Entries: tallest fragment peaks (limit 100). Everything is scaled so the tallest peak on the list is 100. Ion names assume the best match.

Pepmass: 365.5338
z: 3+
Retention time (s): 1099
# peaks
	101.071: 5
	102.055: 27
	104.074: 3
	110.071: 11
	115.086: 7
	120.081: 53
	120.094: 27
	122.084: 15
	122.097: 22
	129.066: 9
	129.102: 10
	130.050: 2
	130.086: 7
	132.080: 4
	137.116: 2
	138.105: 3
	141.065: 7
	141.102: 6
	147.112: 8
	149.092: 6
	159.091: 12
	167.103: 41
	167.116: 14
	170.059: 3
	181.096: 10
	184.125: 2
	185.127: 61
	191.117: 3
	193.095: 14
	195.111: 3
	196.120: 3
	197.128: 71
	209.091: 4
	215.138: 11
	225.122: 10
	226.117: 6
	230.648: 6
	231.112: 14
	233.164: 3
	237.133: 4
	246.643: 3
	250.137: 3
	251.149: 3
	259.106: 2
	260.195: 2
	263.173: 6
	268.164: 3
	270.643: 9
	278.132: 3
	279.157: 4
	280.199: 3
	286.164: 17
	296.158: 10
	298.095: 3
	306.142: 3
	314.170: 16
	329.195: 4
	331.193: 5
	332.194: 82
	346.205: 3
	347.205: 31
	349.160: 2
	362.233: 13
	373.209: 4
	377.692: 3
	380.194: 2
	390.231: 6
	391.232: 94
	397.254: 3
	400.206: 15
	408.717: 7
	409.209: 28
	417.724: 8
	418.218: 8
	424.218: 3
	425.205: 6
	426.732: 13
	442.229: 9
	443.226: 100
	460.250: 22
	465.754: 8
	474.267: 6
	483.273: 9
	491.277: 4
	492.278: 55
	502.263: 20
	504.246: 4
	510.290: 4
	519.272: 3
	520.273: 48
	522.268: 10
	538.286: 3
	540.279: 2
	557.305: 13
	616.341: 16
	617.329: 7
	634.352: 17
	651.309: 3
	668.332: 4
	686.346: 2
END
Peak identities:
mz,ion
185.13,y1
332.19,y2
460.25,y3
557.31,y4
279.16,y4 2+
686.35,y5
426.73,y6 2+
483.27,y7 2+
538.29,b4
167.12,y1-H2O
443.23,y3-NH3
540.28,y4-NH3
270.64,y4-NH3 2+
668.33,y5-H2O
417.72,y6-H2O 2+
418.22,y6-NH3 2+
474.27,y7-H2O 2+
225.12,b2-H2O
391.23,b3-H2O
196.12,b3-H2O 2+
520.27,b4-H2O
617.33,b5-H2O
102.06,a1
215.14,a2
510.29,a4
226.12,internal PQ
268.16,internal R[Label:13C(6)15N(4)]E-CO
280.20,internal LR[Label:13C(6)15N(4)]
296.16,internal R[Label:13C(6)15N(4)]E
101.07,immonium Q
120.08,immonium F
Call: ELR[Label:13C(6)15N(4)]EPQFR[Label:13C(6)15N(4)] [near certain]
Monoisotopic mass: 1093.5783 Da
Error: +1.1 ppm
Intensity explained: 48%
Bond coverage: 7 of 7
From protein: DNA repair protein RAD50 (RAD50, Q92878)
Position in protein: 1091-1098
Order not shown by the fragments: none

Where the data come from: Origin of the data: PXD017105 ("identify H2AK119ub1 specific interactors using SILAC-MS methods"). Biological source: Homo sapiens. The sample: strain: HEK293T; material: nuclear extract pull-down; extract: mononucleosome pull-down, in-gel digest; bait: H2AK119ub1 mononucleosome and unmodified H2A mononucleosome mixed. The enzyme used for digestion was trypsin. These are HCD spectra acquired on Q Exactive.